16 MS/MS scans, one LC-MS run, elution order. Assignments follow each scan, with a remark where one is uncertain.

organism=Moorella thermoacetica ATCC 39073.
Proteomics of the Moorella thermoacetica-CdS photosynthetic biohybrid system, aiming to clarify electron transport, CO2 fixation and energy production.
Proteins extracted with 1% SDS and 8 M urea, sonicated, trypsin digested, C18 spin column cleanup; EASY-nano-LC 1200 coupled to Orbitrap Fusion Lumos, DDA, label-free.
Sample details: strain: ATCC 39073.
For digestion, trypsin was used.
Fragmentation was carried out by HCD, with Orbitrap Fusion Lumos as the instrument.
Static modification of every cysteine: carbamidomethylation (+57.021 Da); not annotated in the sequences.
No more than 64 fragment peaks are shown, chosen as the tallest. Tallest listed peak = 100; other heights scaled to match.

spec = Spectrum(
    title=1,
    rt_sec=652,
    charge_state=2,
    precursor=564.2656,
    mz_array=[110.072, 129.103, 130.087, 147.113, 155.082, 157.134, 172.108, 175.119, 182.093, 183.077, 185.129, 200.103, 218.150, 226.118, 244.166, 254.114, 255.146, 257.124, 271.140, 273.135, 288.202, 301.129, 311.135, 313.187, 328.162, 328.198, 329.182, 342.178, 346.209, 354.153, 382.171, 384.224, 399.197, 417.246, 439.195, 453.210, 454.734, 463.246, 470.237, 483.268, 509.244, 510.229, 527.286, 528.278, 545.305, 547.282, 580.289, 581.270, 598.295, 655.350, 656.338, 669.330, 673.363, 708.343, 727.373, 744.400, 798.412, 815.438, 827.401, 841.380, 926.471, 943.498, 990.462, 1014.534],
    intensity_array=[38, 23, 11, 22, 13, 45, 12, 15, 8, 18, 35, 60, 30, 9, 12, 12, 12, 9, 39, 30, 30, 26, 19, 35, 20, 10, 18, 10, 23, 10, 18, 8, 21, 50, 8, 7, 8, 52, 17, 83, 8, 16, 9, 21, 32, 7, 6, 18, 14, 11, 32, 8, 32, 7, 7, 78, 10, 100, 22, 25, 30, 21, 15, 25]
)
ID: HYAASDPNPR, 0.98
Formula: C48H70N16O16
Calculated monoisotopic mass: 1126.5156 Da
Backbone bonds with an ion: 5 of 9
Observed mass: 1126.517 Da
Annotated peaks:
  110.072 immonium H
  175.119 y1
  255.146 y2-NH3
  273.135 a2
  301.129 b2
  354.153 b3-H2O
  483.268 y4
  580.289 y5-H2O
  581.270 y5-NH3
  598.295 y5
  827.401 y8
  990.462 y9

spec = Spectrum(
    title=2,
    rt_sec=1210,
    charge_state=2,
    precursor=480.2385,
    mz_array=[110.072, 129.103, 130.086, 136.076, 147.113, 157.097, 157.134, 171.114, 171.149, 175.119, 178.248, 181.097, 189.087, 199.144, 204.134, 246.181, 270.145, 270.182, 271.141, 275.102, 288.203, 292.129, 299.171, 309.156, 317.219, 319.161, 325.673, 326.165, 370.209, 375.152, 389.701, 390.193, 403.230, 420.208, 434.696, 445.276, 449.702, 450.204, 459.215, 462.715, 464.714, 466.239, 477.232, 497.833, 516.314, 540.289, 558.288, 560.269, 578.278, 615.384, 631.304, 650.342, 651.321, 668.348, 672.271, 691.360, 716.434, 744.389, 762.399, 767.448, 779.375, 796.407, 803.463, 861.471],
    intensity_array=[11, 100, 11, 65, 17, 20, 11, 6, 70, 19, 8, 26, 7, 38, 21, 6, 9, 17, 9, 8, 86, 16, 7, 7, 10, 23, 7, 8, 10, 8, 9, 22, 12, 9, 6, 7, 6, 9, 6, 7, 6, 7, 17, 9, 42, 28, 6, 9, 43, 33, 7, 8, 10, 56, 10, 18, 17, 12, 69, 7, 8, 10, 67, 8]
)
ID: YQQHDIR, 0.99
Formula: C41H62N14O13
Calculated monoisotopic mass: 958.4621 Da
Backbone bonds with an ion: 6 of 6
Observed mass: 958.462 Da
Annotated peaks:
  110.072 immonium H
  136.076 immonium Y
  175.119 y1
  275.102 b2-NH3
  288.203 y2
  292.129 b2
  325.673 y5-H2O(2+)
  326.165 y5-NH3(2+)
  389.701 y6-H2O(2+)
  390.193 y6-NH3(2+)
  403.230 y3
  540.289 y4
  650.342 y5-H2O
  651.321 y5-NH3
  668.348 y5
  672.271 b5
  779.375 y6-NH3
  796.407 y6

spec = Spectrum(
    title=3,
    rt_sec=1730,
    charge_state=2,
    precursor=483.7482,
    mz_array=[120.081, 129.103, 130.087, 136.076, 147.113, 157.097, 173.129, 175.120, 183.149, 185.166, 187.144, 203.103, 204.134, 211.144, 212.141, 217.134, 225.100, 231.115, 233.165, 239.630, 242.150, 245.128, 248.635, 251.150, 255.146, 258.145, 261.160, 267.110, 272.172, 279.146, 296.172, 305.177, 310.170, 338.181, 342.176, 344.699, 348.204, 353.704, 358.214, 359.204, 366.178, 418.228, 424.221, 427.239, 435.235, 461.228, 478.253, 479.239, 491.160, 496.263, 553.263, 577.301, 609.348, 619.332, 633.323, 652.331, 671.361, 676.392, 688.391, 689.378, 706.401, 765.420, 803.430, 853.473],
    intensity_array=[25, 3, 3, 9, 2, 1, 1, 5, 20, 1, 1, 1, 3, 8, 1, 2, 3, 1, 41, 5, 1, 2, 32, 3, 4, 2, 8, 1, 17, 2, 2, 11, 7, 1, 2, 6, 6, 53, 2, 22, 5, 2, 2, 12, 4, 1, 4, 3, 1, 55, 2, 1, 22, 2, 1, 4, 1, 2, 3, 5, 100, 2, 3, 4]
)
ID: YGLDNTVGK, 0.55; or another sequence or form, 0.45
Observed mass: 965.482 Da
Annotated peaks:
  129.103 y1-H2O
  130.087 y1-NH3
  136.076 immonium Y
  147.113 y1
  204.134 y2
  633.323 y6
  803.430 y8

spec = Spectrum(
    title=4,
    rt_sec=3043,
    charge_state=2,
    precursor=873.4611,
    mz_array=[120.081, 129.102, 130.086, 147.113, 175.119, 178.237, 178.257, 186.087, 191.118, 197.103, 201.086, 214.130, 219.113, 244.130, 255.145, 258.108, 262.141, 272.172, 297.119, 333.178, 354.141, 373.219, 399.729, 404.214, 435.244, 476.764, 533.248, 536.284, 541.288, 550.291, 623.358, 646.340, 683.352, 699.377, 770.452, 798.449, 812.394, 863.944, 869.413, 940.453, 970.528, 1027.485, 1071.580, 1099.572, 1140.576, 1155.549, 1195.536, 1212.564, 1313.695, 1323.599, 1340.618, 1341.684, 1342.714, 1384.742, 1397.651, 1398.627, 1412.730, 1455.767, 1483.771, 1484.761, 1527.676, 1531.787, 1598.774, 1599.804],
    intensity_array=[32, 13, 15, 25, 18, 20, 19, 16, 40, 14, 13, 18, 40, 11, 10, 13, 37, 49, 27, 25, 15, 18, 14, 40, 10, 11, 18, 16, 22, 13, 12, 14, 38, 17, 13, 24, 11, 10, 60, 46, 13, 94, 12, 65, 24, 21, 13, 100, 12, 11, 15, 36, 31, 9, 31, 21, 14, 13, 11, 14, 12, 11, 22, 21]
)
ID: GRPTSSLVATEIEAADK as its M+1 isotope, 0.99
Formula: C73H125N21O28
Calculated monoisotopic mass: 1743.9003 Da
Backbone bonds with an ion: 11 of 16
Observed mass: 1744.908 Da (M+1 peak)
Annotated peaks:
  129.102 y1-H2O
  130.086 y1-NH3
  147.113 y1
  197.103 b2-NH3
  214.130 b2
  244.130 y2-H2O
  258.108 internal AAD
  262.141 y2
  333.178 y3
  399.729 b8(2+)
  404.214 y4
  435.244 b9(2+)
  476.764 b10-H2O(2+)
  533.248 y5
  541.288 b11-H2O(2+)
  550.291 b11(2+)
  646.340 y6
  699.377 b7
  770.452 a8
  798.449 b8
  863.944 prec-H2O(2+)
  970.528 b10
  1071.580 a11
  1099.572 b11
  1313.695 a13
  1341.684 b13
  1384.742 a14
  1412.730 b14
  1483.771 b15
  1484.761 b15 13C
  1531.787 y15

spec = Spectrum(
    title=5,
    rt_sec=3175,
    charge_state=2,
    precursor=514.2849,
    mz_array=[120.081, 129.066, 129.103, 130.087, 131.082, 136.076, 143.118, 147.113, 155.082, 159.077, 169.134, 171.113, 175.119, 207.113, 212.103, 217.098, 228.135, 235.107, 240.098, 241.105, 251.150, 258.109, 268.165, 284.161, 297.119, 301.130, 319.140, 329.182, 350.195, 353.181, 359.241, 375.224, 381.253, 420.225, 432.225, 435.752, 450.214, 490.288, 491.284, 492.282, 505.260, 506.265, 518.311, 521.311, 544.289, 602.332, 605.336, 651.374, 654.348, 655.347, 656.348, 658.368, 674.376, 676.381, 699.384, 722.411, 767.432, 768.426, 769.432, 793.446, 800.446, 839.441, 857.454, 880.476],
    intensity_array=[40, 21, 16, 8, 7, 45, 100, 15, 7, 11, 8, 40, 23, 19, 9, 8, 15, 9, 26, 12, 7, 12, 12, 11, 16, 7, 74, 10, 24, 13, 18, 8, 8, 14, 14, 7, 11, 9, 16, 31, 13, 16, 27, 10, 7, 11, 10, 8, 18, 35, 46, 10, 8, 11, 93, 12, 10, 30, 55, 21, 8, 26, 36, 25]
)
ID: AVGTPGLIHY, 0.99
Formula: C48H74N12O13
Calculated monoisotopic mass: 1026.5498 Da
Backbone bonds with an ion: 6 of 9
Observed mass: 1026.555 Da
Annotated peaks:
  136.076 immonium Y
  143.118 a2
  171.113 b2
  228.135 b3
  268.165 internal PGL
  301.130 y2-H2O
  319.140 y2
  329.182 b4
  350.195 y6(2+)
  381.253 internal PGLI
  420.225 y8-H2O(2+)
  432.225 y3
  518.311 internal PGLIH
  602.332 y5
  699.384 y6
  839.441 y8-H2O
  857.454 y8

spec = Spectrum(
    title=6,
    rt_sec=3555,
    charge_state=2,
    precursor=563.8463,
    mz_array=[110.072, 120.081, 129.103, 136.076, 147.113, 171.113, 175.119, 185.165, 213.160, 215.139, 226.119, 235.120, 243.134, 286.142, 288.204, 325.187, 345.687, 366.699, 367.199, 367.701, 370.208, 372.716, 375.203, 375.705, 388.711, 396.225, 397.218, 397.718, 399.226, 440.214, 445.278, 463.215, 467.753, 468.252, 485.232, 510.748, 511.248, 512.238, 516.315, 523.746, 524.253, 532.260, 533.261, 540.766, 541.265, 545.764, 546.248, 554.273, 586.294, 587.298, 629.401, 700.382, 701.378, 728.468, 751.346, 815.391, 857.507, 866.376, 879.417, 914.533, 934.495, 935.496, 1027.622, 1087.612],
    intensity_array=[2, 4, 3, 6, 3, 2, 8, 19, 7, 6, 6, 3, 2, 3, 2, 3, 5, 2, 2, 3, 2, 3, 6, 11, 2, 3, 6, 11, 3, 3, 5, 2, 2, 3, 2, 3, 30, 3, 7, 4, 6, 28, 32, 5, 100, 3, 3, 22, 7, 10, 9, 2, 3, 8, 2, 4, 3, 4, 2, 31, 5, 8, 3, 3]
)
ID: VLGEVIAGAGLK, 0.99
Formula: C51H91N13O15
Calculated monoisotopic mass: 1125.6758 Da
Backbone bonds with an ion: 8 of 11
Observed mass: 1125.678 Da
Annotated peaks:
  129.103 y1-H2O
  147.113 y1
  185.165 a2
  213.160 b2
  399.226 b4
  445.278 y5
  516.315 y6
  629.401 y7
  728.468 y8
  857.507 y9
  914.533 y10
  1027.622 y11

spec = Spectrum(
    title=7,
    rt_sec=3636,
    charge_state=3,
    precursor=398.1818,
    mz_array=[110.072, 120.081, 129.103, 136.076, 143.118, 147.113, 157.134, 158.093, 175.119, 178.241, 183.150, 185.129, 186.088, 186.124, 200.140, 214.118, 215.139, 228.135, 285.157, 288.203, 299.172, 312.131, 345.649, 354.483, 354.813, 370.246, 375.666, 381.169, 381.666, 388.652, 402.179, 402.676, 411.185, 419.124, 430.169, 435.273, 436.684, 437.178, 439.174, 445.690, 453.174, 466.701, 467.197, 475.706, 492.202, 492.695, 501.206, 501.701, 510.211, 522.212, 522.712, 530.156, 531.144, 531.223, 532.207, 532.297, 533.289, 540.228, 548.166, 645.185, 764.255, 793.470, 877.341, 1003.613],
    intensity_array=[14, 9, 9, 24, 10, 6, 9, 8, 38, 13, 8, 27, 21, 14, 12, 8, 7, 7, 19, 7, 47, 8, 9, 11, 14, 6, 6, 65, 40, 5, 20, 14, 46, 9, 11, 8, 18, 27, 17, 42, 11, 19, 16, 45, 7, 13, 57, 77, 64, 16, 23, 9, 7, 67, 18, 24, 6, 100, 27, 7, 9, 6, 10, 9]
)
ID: no peptide assigned
Observed mass: 1191.524 Da

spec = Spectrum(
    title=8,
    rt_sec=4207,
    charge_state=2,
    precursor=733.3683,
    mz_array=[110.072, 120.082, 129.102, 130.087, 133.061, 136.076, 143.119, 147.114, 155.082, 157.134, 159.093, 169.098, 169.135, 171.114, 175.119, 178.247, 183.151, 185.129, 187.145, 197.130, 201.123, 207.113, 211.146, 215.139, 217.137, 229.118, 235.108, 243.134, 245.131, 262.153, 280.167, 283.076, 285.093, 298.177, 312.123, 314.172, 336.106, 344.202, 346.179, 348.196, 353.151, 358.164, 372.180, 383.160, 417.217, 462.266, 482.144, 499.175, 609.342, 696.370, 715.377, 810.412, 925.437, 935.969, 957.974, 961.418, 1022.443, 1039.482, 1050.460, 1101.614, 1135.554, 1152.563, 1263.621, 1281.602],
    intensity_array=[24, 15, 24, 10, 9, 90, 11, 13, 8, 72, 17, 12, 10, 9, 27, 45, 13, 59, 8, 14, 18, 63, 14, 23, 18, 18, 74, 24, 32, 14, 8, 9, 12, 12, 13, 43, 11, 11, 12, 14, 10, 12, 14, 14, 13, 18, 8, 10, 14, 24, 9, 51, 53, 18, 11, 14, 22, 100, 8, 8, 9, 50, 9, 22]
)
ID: ALEINN(deam)NSFSISR, 0.98
Formula: C62H100N18O23
Calculated monoisotopic mass: 1464.7209 Da
Backbone bonds with an ion: 10 of 12
Observed mass: 1464.722 Da
Annotated peaks:
  120.082 immonium F
  157.134 a2
  175.119 y1
  185.129 b2
  201.123 internal SI
  207.113 internal SF-CO
  215.139 internal LE-CO
  235.108 internal SF
  243.134 internal LE
  262.153 y2
  314.172 b3
  462.266 y4
  609.342 y5
  696.370 y6
  810.412 y7
  925.437 y8
  1022.443 y9-NH3
  1039.482 y9
  1152.563 y10
  1281.602 y11

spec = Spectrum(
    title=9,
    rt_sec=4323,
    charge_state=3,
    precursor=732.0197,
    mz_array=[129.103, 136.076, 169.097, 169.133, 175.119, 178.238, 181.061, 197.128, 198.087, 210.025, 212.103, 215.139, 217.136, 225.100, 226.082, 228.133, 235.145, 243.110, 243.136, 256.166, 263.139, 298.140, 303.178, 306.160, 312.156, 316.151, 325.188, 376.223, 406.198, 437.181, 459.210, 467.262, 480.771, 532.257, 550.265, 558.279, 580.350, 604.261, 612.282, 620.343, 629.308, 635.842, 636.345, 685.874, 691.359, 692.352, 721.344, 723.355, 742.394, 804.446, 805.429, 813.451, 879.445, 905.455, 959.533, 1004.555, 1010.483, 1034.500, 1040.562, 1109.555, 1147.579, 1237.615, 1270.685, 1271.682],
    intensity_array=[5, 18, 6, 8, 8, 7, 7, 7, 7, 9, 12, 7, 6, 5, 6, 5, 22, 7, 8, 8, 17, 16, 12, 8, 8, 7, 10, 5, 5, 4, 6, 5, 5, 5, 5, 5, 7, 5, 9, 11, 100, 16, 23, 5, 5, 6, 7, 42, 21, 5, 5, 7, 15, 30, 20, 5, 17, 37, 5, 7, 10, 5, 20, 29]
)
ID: YVLMEYGTGAVMGVPAHDQR, 0.90
Formula: C96H148N26O29S2
Calculated monoisotopic mass: 2193.0347 Da
Backbone bonds with an ion: 9 of 19
Observed mass: 2193.037 Da
Annotated peaks:
  136.076 immonium Y
  175.119 y1
  228.133 internal GAV
  235.145 a2
  263.139 b2
  303.178 y2
  325.188 internal GVPA
  376.223 b3
  723.355 y6
  879.445 y8
  1010.483 y9
  1109.555 y10
  1237.615 y12

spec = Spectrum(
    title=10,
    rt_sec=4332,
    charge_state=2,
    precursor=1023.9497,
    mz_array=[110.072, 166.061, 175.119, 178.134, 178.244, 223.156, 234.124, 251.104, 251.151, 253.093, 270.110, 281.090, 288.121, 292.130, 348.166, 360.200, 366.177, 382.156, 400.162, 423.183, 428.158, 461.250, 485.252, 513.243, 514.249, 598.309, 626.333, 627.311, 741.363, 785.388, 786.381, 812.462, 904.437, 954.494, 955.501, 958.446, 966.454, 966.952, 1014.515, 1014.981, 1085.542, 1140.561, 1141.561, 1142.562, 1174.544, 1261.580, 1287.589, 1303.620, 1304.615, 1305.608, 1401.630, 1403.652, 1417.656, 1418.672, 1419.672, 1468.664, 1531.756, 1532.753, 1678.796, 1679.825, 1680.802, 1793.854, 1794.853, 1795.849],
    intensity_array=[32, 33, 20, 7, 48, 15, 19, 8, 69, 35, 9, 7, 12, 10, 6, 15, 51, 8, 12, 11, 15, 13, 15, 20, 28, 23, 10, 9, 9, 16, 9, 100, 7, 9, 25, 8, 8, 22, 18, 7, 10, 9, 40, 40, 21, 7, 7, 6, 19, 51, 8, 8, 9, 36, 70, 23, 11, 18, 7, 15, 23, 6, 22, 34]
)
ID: ATDYQYMCSDPGQELIR, 0.90
Formula: C86H131N23O31S2
Calculated monoisotopic mass: 2045.8823 Da
Backbone bonds with an ion: 7 of 16
Observed mass: 2045.885 Da
Annotated peaks:
  175.119 y1
  270.110 b3-H2O
  288.121 b3
  812.462 y7
  1014.515 y9
  1174.544 y10
  1287.589 y11-H2O
  1305.608 y11
  1468.664 y12

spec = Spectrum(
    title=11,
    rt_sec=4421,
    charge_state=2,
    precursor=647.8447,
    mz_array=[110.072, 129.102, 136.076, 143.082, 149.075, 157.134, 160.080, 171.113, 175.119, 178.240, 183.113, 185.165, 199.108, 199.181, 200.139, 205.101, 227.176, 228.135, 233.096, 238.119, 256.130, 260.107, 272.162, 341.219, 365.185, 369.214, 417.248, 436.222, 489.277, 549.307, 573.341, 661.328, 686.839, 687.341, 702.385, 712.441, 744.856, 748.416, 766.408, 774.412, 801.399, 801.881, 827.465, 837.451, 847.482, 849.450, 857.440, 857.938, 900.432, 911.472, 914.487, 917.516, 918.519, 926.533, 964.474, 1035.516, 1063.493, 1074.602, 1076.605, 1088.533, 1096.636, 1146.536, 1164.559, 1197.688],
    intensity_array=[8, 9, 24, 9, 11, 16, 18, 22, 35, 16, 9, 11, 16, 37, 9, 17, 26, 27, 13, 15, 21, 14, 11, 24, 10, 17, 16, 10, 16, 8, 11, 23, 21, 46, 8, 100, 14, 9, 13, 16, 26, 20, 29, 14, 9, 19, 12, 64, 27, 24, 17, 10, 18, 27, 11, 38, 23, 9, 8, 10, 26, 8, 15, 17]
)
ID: AISWASAGTVGFK, 0.55; or another sequence or form, 0.45
Observed mass: 1293.675 Da
Annotated peaks:
  129.102 y1-H2O
  157.134 a2
  272.162 b3
  687.341 b7
  766.408 y8
  837.451 y9

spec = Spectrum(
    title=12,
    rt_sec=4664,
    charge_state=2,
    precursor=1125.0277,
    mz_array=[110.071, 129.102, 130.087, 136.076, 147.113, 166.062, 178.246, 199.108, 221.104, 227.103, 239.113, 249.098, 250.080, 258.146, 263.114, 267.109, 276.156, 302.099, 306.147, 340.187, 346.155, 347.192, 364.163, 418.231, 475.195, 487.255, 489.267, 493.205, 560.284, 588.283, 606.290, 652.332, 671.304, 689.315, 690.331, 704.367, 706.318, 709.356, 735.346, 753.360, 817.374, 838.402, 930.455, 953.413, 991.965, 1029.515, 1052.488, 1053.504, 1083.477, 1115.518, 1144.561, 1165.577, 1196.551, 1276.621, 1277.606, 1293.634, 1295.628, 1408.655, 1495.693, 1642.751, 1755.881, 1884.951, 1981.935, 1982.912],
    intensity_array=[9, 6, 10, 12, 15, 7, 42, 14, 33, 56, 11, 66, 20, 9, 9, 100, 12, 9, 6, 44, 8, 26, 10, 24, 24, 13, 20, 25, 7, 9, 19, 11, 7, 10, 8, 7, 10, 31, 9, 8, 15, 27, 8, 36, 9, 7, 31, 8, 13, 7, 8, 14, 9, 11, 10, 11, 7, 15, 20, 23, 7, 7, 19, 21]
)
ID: EHPEIFSDQLVDEGYAAAEK as its M+1 isotope, 0.99
Formula: C99H146N24O36
Calculated monoisotopic mass: 2247.0332 Da
Backbone bonds with an ion: 18 of 19
Observed mass: 2248.041 Da (M+1 peak)
Annotated peaks:
  110.071 immonium H
  129.102 y1-H2O
  130.087 y1-NH3
  136.076 immonium Y
  147.113 y1
  199.108 internal PE-CO
  227.103 internal PE
  239.113 a2
  249.098 b2-H2O
  258.146 y2-H2O
  267.109 b2
  276.156 y2
  302.099 internal DEG
  306.147 internal YAA
  340.187 internal PEI
  346.155 b3-H2O
  347.192 y3
  364.163 b3
  418.231 y4
  475.195 b4-H2O
  487.255 internal PEIF
  489.267 y5
  493.205 b4
  588.283 b5-H2O
  606.290 b5
  652.332 y6
  689.315 internal PEIFSD
  709.356 y7
  735.346 b6-H2O
  753.360 b6
  838.402 y8
  953.413 y9
  1052.488 y10
  1083.477 b9
  1115.518 prec-H2O(2+)
  1165.577 y11
  1196.551 b10
  1276.621 y12-NH3
  1277.606 b11-H2O
  1293.634 y12
  1295.628 b11
  1408.655 y13
  1495.693 y14
  1642.751 y15
  1981.935 y18

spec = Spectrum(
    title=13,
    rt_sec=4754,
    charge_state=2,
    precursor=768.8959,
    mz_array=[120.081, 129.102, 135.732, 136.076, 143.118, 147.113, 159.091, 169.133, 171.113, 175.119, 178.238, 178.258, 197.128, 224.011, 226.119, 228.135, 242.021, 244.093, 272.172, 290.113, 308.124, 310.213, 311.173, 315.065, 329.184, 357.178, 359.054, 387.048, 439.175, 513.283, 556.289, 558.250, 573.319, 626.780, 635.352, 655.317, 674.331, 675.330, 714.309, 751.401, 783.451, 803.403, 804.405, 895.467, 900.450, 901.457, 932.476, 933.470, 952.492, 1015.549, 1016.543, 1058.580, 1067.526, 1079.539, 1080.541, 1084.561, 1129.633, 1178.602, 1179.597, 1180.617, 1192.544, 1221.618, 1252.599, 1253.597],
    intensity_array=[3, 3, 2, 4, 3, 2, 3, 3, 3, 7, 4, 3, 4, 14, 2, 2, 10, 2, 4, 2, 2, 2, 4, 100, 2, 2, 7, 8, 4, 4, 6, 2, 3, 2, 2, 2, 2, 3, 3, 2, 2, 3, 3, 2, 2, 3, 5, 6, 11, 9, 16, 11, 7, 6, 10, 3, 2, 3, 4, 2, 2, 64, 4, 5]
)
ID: LGIGQDGPYSYLPR as its M+1 isotope, 0.90
Formula: C70H106N18O21
Calculated monoisotopic mass: 1534.7780 Da
Backbone bonds with an ion: 8 of 13
Observed mass: 1535.777 Da (M+1 peak)
Annotated peaks:
  136.076 immonium Y
  143.118 a2
  171.113 b2
  175.119 y1
  272.172 y2
  635.352 y5
  895.467 y7
  952.492 y8
  1067.526 y9
  1252.599 y11
  1253.597 y11 13C

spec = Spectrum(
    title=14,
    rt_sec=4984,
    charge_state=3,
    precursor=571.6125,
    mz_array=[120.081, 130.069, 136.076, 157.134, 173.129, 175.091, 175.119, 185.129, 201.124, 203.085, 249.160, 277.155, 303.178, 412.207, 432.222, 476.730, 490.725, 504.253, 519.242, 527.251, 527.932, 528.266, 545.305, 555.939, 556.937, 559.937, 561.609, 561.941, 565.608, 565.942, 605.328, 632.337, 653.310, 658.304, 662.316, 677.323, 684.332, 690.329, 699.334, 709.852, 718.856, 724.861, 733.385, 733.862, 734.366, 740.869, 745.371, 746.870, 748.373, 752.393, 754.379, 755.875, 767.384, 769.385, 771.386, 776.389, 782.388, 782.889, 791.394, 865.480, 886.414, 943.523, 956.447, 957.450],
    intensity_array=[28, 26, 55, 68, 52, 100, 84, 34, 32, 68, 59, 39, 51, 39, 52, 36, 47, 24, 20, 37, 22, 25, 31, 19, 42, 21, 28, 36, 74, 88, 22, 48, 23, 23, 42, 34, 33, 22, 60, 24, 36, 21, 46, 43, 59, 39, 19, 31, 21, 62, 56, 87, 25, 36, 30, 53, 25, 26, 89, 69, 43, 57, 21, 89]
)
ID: MAISSPLLETSIEGAR with a calcium ion in place of two protons (+37.947 Da) (unlocalised), 0.90
Observed mass: 1711.816 Da
Annotated peaks:
  175.091 a2
  175.119 y1
  203.085 b2
  303.178 y3
  432.222 y4
  504.253 y14(3+)
  527.932 y15(3+)
  528.266 y15(3+) 13C
  545.305 y5
  565.608 prec-H2O(3+)
  565.942 prec-NH3(3+)
  632.337 y6
  690.329 y13-H2O(2+)
  699.334 y13(2+)
  733.385 y7
  746.870 y14-H2O(2+)
  755.875 y14(2+)
  782.388 y15-H2O(2+)
  782.889 y15-H2O(2+) 13C
  791.394 y15(2+)

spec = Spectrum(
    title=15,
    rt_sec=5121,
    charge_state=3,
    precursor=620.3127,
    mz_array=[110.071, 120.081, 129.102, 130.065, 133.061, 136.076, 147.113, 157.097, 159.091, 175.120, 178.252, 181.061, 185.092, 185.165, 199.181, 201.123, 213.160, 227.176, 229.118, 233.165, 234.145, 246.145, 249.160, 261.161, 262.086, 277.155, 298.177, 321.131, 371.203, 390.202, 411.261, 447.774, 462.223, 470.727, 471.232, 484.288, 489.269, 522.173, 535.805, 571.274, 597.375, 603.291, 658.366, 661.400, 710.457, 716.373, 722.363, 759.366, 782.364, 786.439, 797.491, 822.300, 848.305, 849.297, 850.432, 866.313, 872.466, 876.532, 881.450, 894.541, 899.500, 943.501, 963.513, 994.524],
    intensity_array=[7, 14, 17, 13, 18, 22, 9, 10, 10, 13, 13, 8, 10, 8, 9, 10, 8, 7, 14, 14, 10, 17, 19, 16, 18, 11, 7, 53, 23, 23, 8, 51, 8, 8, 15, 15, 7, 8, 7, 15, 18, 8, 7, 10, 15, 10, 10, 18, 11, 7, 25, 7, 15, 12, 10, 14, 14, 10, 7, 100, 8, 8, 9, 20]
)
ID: NM(ox)METWGVPSILLHSK, 0.90; or NMM(ox)ETWGVPSILLHSK, 0.10
Formula: C82H131N21O24S2
Calculated monoisotopic mass: 1857.9117 Da
Backbone bonds with an ion: 11 of 15
Observed mass: 1857.916 Da
Annotated peaks for the leading candidate:
  110.071 immonium H
  129.102 y1-H2O
  147.113 y1
  159.091 immonium W
  234.145 y2
  262.086 b2
  298.177 internal PSI
  371.203 y3
  411.261 internal PSIL
  447.774 y8(2+)
  484.288 y4
  522.173 b4
  597.375 y5
  661.400 internal PSILLH
  710.457 y6
  797.491 y7
  848.305 b7-H2O
  849.297 b7-NH3
  866.313 b7
  876.532 y8-H2O
  894.541 y8

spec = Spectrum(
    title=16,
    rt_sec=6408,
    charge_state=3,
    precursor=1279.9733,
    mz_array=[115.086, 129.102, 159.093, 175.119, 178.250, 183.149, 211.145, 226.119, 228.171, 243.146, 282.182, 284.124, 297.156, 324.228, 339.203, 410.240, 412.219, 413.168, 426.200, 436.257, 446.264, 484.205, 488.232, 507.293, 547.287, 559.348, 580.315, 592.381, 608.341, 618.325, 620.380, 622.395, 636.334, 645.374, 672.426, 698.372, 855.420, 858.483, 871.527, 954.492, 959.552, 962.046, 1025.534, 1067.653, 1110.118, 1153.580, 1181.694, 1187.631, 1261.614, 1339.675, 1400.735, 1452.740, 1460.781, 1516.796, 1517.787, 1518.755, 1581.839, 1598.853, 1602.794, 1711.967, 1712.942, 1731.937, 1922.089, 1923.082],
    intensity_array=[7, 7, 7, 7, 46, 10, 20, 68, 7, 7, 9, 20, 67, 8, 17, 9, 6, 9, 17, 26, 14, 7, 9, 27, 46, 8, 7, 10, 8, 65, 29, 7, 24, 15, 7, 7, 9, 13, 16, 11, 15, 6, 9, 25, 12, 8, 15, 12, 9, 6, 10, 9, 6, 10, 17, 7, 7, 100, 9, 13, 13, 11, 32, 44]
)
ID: LGMPADEAATIMGAIGNHEEEYGQAVNPVGAALILADK as its M+1 isotope, 0.55; or another sequence or form, 0.45
Observed mass: 3836.898 Da (M+1 peak)
Annotated peaks:
  129.102 y1-H2O
  446.264 y4
  559.348 y5
  672.426 y6
  871.527 y9
  1067.653 y11
  1181.694 y12
  1517.787 y30-H2O(2+)